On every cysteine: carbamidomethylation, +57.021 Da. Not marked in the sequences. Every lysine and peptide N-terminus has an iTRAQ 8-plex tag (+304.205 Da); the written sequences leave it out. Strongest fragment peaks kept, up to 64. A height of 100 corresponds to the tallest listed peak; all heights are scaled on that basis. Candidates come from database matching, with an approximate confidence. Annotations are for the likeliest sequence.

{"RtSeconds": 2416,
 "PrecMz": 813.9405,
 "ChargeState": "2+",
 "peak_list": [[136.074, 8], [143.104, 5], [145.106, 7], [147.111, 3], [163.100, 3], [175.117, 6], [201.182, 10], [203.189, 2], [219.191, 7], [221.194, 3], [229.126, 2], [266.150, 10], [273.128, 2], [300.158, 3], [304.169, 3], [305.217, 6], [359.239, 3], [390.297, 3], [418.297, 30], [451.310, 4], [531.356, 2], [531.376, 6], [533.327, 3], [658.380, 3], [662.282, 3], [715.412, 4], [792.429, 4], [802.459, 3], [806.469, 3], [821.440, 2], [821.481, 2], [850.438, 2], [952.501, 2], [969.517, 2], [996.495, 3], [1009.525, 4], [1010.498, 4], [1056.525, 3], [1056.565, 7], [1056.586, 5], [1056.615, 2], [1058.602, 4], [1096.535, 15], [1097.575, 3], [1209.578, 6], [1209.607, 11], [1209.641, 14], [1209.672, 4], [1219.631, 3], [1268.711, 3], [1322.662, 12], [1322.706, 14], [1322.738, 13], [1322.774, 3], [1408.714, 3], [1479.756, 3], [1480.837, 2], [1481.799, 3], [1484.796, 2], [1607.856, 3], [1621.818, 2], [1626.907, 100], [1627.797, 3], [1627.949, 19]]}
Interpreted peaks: [(136.074, "Y immonium"), (175.117, "y1"), (229.126, "y2-17"), (300.158, "internal LGE"), (359.239, "y3"), (390.297, "a1"), (418.297, "b1"), (531.376, "b2"), (658.380, "y6"), (806.469, "b5"), (821.440, "y7"), (952.501, "y8"), (969.517, "b6"), (1009.525, "y9"), (1096.535, "y10"), (1209.641, "y11"), (1268.711, "b9"), (1626.907, "p")]
Candidate sequences:
* LISGMYLGEIAR (0.99)
Modified residues: only the fixed ones
Elemental formula: C66[13C]7H123N18[15N]O20S
Monoisotopic mass: 1625.9118 Da
Precursor error: -27.8 ppm
Share of listed intensity explained: 49%
From protein: Phosphotransferase (Ahy_B05g074721, A0A444YZK1)
Protein's organism: Arachis hypogaea
Stretches of unproven order: L7-E9, I10-A11

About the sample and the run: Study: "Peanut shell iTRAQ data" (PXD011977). Organism: Arachis hypogaea. Experimental condition: run type: fraction series; material: shell; extract: high-pH reversed-phase peptide fraction; itraq channels: mixed treatment conditions. enzyme=trypsin. Instrument of acquisition: TripleTOF 5600.